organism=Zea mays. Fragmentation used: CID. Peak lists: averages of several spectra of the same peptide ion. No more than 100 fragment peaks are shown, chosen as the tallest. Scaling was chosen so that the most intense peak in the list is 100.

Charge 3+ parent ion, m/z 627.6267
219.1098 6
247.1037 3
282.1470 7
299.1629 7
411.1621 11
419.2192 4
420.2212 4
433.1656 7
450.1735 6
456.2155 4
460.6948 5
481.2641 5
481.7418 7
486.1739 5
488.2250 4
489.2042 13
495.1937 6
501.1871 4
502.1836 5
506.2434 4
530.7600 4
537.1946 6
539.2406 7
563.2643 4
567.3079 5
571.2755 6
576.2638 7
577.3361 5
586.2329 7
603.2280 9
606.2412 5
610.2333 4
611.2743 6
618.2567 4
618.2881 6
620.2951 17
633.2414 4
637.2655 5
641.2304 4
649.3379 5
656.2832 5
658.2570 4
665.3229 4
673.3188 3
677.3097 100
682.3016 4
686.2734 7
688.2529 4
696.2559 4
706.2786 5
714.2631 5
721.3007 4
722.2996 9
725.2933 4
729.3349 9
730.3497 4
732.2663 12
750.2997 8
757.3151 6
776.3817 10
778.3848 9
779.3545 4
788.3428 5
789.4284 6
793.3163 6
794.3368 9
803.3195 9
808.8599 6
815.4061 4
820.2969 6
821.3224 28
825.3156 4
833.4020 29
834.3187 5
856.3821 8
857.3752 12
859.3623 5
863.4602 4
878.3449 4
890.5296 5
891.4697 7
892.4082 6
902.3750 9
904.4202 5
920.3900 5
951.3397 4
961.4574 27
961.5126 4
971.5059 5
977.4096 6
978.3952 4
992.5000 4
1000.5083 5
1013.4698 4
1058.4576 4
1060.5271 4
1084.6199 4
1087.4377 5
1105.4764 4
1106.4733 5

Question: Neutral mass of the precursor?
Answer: Result 1879.858 Da; calc: (m/z − 1.00728) × 3.

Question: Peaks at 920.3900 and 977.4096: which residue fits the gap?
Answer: The two peaks differ by 57.0196; this matches glycine (G), residue mass 57.0215.

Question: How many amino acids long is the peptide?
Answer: A total of 21 residues.

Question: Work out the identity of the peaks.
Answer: 419.22 = y4; 506.24 = y5; 563.26 = y6; 282.15 = y6 2+; 620.30 = y7; 677.31 = y8; 776.38 = y9; 833.40 = y10; 904.42 = y11; 961.46 = y12; 1060.53 = y13; 530.76 = y13 2+; 247.10 = b2; 433.17 = b4; 750.30 = b7; 821.32 = b8; 920.39 = b9; 977.41 = b10; 1105.48 = b12; 488.23 = y5-H2O; 489.20 = y5-NH3; 815.41 = y10-H2O; 808.86 = y19-H2O 2+; 502.18 = b5-H2O; 603.23 = b6-H2O; 732.27 = b7-H2O; 757.32 = b8-CH4SO; 803.32 = b8-H2O; 856.38 = b9-CH4SO; 902.38 = b9-H2O; 1087.44 = b12-H2O; 219.11 = a2; 722.30 = a7; 299.16 = internal AVGA; 1106.47 = b12 isotope

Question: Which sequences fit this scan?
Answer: M(+15.99)VGESTEAVGAGVGGGSSGQK (confidence 0.99)